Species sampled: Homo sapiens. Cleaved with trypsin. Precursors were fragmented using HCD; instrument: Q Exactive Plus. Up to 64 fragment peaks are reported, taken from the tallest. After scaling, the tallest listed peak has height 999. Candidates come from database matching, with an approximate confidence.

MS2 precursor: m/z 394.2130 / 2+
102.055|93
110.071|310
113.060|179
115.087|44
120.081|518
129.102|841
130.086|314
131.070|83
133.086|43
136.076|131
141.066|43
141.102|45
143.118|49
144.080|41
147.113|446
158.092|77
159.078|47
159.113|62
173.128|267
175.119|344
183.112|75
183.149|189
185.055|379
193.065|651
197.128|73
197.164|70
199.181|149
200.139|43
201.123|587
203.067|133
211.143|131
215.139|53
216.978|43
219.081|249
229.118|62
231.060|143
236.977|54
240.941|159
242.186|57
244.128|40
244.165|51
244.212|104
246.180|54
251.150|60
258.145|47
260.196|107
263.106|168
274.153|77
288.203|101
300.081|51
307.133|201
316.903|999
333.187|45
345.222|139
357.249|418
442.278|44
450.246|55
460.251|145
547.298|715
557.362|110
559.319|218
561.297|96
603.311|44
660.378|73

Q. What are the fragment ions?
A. 147.113 is y1 +K, 260.196 is y2 +I, 357.249 is y3 +P, 557.362 is y5 +SL, 231.060 is b2 +DD, 129.102 is y1-H2O, 130.086 is y1-NH3, 242.186 is y2-H2O, 300.081 is b3-H2O, 203.067 is a2

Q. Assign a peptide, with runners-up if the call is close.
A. DDSLPIK
Estimated confidence: 98%

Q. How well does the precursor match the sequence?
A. The mass error is -1.1 ppm, as the calculated m/z is 394.2134.